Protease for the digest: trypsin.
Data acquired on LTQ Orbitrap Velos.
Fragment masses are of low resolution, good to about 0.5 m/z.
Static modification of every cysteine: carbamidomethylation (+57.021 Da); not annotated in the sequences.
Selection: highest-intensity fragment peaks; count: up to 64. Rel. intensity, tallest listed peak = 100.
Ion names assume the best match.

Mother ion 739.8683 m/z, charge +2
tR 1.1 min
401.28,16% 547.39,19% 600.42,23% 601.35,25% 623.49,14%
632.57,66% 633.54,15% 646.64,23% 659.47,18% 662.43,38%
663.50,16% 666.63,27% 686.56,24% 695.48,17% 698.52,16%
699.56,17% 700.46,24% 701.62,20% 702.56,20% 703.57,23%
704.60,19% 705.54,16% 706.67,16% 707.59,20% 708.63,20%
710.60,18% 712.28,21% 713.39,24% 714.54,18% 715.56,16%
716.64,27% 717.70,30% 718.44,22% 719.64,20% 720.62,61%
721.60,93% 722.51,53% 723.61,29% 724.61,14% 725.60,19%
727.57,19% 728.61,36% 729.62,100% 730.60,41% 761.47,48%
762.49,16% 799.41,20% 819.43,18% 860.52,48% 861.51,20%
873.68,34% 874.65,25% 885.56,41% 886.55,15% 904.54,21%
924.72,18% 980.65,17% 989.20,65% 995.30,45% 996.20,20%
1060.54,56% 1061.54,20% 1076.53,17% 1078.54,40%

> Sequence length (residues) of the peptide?
The peptide is 13 residues long.

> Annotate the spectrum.
547.39 y5, 662.43 y6, 761.47 y7, 860.52 y8, 1078.54 y9, 401.28 b4, 718.44 b6, 601.35 b5-H2O, 700.46 b6-H2O, 799.41 b7-H2O, 663.50 y6 isotope, 762.49 y7 isotope, 861.51 y8 isotope

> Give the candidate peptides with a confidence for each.
ESAIW(+31.99)VVDGETIK
Estimated probability: 90%